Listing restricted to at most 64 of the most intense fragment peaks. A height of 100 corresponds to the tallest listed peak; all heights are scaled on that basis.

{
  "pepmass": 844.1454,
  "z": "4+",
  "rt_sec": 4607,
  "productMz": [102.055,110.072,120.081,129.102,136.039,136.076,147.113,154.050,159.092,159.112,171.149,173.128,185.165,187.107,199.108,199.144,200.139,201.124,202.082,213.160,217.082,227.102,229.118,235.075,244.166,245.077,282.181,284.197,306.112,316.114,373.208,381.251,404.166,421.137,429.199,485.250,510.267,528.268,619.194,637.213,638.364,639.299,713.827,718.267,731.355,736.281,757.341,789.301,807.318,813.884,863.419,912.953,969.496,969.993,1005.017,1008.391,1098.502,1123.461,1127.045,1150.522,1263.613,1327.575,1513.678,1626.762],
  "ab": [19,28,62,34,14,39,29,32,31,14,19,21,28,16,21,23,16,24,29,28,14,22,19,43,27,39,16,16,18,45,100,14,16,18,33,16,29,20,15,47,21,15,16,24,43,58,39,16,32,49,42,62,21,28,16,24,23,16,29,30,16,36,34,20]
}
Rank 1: SM(+15.99)ADTDVASNIDEAIVVLSVNDSEEDKHPEK
Chance of being right: 99%
Modifications: oxidation on M2
Theoretical neutral mass: 3372.5515 Da
Precursor mass error: +0.3 ppm
Intensity explained: 75%
Bond coverage: 21 of 30
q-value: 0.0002
Source protein: GH10002p (Dmel\CG6013, Q9VE08)
Residues: 134-164
Taxon: Drosophila melanogaster
Residues whose order the peaks leave open: S1-M2, T5-D6, S9-N10, D12-E13, N21-D22, S23-D26, P29-E30
Explained peaks: 147.113 (y1), 373.208 (y3), 187.107 (y3++), 510.267 (y4), 638.364 (y5), 1098.502 (y9), 1327.575 (y11), 713.827 (y12++), 1513.678 (y13), 757.341 (y13++), 1626.762 (y14), 813.884 (y14++), 863.419 (y15++), 912.953 (y16++), 969.496 (y17++), 1005.017 (y18++), 1127.045 (y20++), 235.075 (b2), 306.112 (b3), 421.137 (b4), 637.213 (b6), 736.281 (b7), 807.318 (b8), 1008.391 (b10), 129.102 (y1-H2O), 718.267 (b7-H2O), 789.301 (b8-H2O), 171.149 (int. VV-CO), 173.128 (int. LS-CO), 185.165 (int. IV-CO), 199.108 (int. PE-CO), 199.144 (int. VV), 201.124 (int. LS), 202.082 (int. SN), 213.160 (int. IV), 217.082 (int. DT), 227.102 (int. PE), 229.118 (int. ID), 245.077 (int. DE), 284.197 (int. AIV), 316.114 (int. DEA), 429.199 (int. IDEA), 102.055 (E immonium), 110.072 (H immonium), 969.993 (y17++ M+1)

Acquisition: The biological material was derived from Drosophila melanogaster. Protease: trypsin. Run on Q Exactive, fragmented with HCD.